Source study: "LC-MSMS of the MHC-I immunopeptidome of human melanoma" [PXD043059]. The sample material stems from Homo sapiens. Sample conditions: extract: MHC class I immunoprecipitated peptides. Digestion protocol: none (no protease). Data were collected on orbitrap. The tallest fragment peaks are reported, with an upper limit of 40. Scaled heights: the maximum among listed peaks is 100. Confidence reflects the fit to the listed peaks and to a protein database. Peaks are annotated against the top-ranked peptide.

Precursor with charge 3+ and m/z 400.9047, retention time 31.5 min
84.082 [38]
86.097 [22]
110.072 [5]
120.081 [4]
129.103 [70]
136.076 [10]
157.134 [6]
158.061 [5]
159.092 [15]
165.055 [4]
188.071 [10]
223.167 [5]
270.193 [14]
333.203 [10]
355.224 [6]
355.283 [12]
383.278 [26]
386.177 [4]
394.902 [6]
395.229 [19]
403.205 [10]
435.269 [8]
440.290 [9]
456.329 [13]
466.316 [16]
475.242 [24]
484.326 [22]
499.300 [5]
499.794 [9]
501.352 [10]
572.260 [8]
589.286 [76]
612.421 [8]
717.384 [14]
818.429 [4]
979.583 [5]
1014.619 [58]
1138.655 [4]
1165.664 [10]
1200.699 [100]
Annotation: 475.242 -> y3+ +NRW; 589.286 -> y4+ +N; 717.384 -> y5+ +K; 818.429 -> y6+ +T; 270.193 -> b2+ +RL; 383.278 -> b3+ +L; 484.326 -> b4+ +T; 612.421 -> b5+ +K; 572.260 -> y4-NH3+; 466.316 -> b4-H2O+; 355.224 -> b6-NH3++; 979.583 -> b8-NH3+; 355.283 -> a3+; 456.329 -> a4+; 394.902 -> p-H2O+++; 395.229 -> p-NH3+++; 1200.699 -> p+; 84.082 -> imm. K-NH3; 86.097 -> imm. L/I; 159.092 -> imm. W
Call: RLLTKNNRW 99%
Modified residues: none
Calculated monoisotopic mass: 1199.6887 Da
Precursor error: +2.9 ppm
Backbone bonds with an ion: 5 of 8
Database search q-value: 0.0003
Taxon: Homo sapiens
Precursor neutral mass: 1199.692 Da
Residues the ladder does not order: R1-L2, N7-W9